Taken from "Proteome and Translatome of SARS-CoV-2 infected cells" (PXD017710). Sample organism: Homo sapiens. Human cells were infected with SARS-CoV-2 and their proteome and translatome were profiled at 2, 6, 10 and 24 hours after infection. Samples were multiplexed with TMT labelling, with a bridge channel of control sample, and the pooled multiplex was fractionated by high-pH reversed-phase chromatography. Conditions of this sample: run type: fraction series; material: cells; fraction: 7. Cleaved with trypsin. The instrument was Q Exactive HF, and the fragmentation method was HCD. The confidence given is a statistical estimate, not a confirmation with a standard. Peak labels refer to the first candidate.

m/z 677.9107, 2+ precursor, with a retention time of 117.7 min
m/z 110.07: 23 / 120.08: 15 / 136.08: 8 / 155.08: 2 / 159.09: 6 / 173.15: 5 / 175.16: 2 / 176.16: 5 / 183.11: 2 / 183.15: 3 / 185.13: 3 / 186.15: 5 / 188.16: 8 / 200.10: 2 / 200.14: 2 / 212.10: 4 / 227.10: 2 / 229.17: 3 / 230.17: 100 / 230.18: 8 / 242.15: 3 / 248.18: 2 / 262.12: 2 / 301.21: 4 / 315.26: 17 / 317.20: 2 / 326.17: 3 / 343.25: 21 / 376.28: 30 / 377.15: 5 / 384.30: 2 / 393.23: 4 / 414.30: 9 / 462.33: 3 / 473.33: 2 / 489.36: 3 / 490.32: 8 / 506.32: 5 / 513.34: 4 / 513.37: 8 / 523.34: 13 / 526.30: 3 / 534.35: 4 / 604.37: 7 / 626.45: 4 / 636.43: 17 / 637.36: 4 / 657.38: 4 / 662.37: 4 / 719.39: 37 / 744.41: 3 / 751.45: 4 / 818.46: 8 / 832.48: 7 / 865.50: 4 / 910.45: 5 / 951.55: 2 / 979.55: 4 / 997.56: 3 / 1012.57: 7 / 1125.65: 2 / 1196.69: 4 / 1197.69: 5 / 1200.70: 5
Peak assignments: y1 +K(+229.16) (376.28); y2 +F (523.34); y3 +L (636.43); y4 +D (751.45); y5 +N (865.50); y6 +F (1012.57); b1 +(+229.16)-L (343.25); b2 +F (490.32); b3 +N (604.37); b4 +D (719.39); b5 +L (832.48); b6 +F (979.55); y2-NH3 (506.32); a1 (315.26); a2 (462.33); a6 (951.55); internal FND (377.15); imm(F) (120.08); whole tag (230.17)
Putative IDs: {"(+229.16)-LFNDLFK(+229.16)": "almost certain"}
Molecular formula: C60[13C]8H105N11[15N]2O15
Error: +0.5 ppm
Share of listed intensity explained: 61%
Observed mass: 1353.807 Da
Order taken from the database: none